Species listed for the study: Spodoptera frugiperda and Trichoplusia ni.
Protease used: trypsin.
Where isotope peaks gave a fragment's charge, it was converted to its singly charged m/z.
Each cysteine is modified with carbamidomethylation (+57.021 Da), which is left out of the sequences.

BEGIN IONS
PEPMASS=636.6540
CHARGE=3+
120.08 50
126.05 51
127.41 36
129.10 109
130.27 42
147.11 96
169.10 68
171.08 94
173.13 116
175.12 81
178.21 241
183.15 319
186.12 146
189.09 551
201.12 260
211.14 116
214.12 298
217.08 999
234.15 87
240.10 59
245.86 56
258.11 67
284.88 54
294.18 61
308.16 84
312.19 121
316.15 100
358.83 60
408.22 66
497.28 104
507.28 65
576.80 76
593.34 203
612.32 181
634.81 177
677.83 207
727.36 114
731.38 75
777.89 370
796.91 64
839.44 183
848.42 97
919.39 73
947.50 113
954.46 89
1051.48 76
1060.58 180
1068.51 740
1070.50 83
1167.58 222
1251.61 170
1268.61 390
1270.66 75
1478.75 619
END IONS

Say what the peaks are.
147.11 = y1 +K, 497.28 = y4 +NHV, 612.32 = y5 +D, 839.44 = y7 +NI, 954.46 = y8 +D, 1068.51 = y9 +N, 1167.58 = y10 +V, 1268.61 = y11 +T, 634.81 = y11^2+, 1478.75 = y13 +PI, 796.91 = y14^2+ +N, 217.08 = b2 +SE, 316.15 = b3 +V, 129.10 = y1-H2O, 1051.48 = y9-NH3, 1251.61 = y11-NH3, 731.38 = y13-NH3^2+, 189.09 = a2, 173.13 = int(TV-CO), 183.15 = int(PI-CO), 186.12 = int(VN-CO), 201.12 = int(TV), 211.14 = int(PI), 214.12 = int(VN), 294.18 = int(PIT-H2O), 312.19 = int(PIT)

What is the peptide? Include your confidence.
1. SEVNPITVNDNIDNHVK (confidence 99%)

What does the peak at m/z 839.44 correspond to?
The identity of the m/z 839.44 peak is y7: the last 7 residues (NIDNHVK), charge 1+.

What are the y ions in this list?
y1, y4, y5, y7, y8, y9, y10, y11, y13 and y14.